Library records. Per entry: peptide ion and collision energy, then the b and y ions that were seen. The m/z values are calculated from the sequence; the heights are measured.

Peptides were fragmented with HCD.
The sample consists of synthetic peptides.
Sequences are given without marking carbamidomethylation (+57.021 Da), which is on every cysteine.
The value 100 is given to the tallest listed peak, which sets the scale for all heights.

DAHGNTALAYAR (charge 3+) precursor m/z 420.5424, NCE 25
175.119 9 y1
187.071 2 b2
205.113 2 y3++
240.632 4 y4++
246.156 12 y2
297.174 5 y5++
298.625 7 b6++
324.130 4 b3
334.143 7 b7++
381.152 2 b4
390.685 2 b8++
409.219 50 y3
480.257 100 y4
495.195 8 b5
537.278 1 y10++
593.341 87 y5
596.242 44 b6
664.378 3 y6
667.279 41 b7
780.363 9 b8
851.401 2 b9

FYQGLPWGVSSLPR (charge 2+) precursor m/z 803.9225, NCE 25
175.119 1 y1
272.172 6 y2
311.139 5 b2
385.256 1 y3
439.198 7 b3
451.248 1 y8++
472.288 1 y4
496.219 13 b4
499.775 7 y9++
556.317 1 y10++
559.320 8 y5
584.827 1 y11++
609.303 16 b5
648.857 5 y12++
658.388 2 y6
706.356 1 b6
715.410 7 y7
730.388 1 y13++
892.435 1 b7
901.489 3 y8
949.457 1 b8
998.542 100 y9
1048.525 1 b9
1111.626 3 y10
1135.557 1 b10
1168.647 12 y11
1222.589 1 b11
1296.706 3 y12
1335.673 1 b12
1432.726 1 b13

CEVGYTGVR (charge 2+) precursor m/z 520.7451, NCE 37
175.119 18 y1
274.187 1 y2
290.081 56 b2
331.209 8 y3
389.149 9 b3
432.257 18 y4
446.170 1 b4
595.320 15 y5
652.341 100 y6
751.410 83 y7
880.452 12 y8